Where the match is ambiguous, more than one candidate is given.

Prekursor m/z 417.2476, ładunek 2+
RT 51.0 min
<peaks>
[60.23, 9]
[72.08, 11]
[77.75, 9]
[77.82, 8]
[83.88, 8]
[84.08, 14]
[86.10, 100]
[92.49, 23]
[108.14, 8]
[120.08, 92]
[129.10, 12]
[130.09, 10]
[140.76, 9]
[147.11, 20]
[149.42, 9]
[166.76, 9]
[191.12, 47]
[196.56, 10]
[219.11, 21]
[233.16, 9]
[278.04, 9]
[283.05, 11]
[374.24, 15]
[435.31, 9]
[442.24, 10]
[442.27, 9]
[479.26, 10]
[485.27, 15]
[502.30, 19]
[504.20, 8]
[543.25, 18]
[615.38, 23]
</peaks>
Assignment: AFLQGGLK
Posterior probability: 99%
Competing matches: none
PTMs: none
Explained intensity: 65%
Cleavages seen: 4 of 7
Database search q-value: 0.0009
Protein: long-chain-fatty-acid--CoA ligase (LOC115587047, A0A671VXI1)
Protein's organism: Sparus aurata
Observed mass: 832.481 Da
Order not fixed by the main ion series: A1-F2, G5-L7
Matched peaks:
y1 147.11
y4 374.24
y5 502.30
y6 615.38
b2 219.11
y1-H2O 129.10
y1-NH3 130.09
y5-NH3 485.27
a2 191.12
K-NH3 immonium 84.08
L/I immonium 86.10
F immonium 120.08

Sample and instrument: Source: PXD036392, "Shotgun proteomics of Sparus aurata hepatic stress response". The specimen is from Sparus aurata. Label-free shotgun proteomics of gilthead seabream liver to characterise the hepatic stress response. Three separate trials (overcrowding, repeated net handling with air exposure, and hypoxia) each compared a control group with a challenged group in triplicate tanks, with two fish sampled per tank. Conditions of this sample: material: liver; trial: overcrowding; time: 54 days. Protein digestion was performed with trypsin. Measurements were performed with Q Exactive as the instrument.